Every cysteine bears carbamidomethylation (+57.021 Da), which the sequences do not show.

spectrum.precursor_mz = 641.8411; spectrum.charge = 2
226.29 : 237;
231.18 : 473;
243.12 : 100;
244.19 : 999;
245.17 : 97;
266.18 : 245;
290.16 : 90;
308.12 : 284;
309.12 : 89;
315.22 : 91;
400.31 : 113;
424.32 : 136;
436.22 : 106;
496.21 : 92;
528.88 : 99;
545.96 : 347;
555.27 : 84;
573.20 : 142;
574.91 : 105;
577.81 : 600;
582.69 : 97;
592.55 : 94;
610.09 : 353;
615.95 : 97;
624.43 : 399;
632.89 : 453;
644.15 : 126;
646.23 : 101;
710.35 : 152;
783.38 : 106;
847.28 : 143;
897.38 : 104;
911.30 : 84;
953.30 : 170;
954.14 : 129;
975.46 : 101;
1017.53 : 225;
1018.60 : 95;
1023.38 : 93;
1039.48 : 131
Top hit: KHGLHATFM[Oxidation]PK
Certainty: high, 99%
Molecular formula: C58H91N17O14S; Explained intensity: 47%; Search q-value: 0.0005; From protein: Glutamine synthetase (glnA, P12425); Taxon: Bacillus subtilis; Stretches of unproven order: G3-L4, T7-M9, P10-K11
Annotated peaks:
  244.19 y2+
  577.81 y10++
  632.89 precursor-H2O++
  266.18 b2+
  1017.53 y9+
  710.35 y6+
  847.28 y7+
  573.20 b5+
  424.32 y7++
  1039.48 b9+
  644.15 b6+
  436.22 b4+
  1018.60 y9+ 13C
  555.27 b5-H2O+

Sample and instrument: The sample originates from Bacillus subtilis subsp. subtilis NCIB 3610 = ATCC 6051 = DSM 10. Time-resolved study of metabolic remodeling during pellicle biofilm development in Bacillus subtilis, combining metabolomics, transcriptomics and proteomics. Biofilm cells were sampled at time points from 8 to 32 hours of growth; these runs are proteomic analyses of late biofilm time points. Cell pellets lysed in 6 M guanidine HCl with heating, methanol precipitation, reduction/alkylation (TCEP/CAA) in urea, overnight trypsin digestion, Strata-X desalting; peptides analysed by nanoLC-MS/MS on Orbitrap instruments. Sample details: strain: NCIB 3610; material: pellicle biofilm cells; time: 32 h. The protease used was trypsin. Fragmentation was done with HCD. Fragments were measured at unit resolution, so match them within 0.5 m/z.